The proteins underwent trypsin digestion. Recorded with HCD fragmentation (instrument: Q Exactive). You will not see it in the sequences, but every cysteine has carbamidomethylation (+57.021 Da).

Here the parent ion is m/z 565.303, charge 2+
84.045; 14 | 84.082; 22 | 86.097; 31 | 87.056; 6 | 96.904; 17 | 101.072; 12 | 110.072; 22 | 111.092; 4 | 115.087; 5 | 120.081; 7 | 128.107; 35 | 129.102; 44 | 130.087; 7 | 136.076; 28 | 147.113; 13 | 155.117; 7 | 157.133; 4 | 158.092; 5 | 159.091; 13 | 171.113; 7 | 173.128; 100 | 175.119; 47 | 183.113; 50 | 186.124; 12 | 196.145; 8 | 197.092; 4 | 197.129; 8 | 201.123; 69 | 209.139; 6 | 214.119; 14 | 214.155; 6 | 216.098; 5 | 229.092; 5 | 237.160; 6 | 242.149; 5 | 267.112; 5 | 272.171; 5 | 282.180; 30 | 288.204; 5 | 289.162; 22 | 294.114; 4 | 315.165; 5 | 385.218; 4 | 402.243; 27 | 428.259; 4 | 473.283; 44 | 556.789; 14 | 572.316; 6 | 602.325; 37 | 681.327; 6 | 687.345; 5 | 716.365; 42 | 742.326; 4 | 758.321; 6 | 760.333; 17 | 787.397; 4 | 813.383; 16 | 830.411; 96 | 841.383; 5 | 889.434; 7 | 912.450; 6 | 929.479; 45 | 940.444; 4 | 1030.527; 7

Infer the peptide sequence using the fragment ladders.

In neutral form, the 2+ precursor at m/z 565.303 has a mass of 1128.591 Da.

y ions read from the C-terminal end; the starting point is water plus a proton (19.018):
y1 175.119: +156.101 = R
y2 289.162: +114.043 = N
y3 402.243: +113.081 = L/I
y4 473.283: +71.040 = A
y5 602.325: +129.042 = E
y6 716.365: +114.040 = N
y7 830.411: +114.046 = N
y8 929.479: +99.068 = V
y9 1030.527: +101.048 = T
From the last y ion to the whole peptide (MH+): 99.07 = V

The matching peptide is VTVNNEALNR; 1128.589 Da is its calculated mass. These steps cannot tell L from I.

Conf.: 0.99
Ions assigned:
175.12,y1
289.16,y2
402.24,y3
473.28,y4
602.33,y5
716.37,y6
830.41,y7
929.48,y8
1030.53,y9
201.12,b2
158.09,y1-NH3
385.22,y3-NH3
813.38,y7-NH3
912.45,y8-NH3
183.11,b2-H2O
282.18,b3-H2O
173.13,a2
556.79,parent-NH3^2
186.12,int. VN-CO
214.12,int. VN
229.09,int. NN
315.17,int. TVN
84.05,imm(E-H2O)
86.10,imm(L/I)
87.06,imm(N)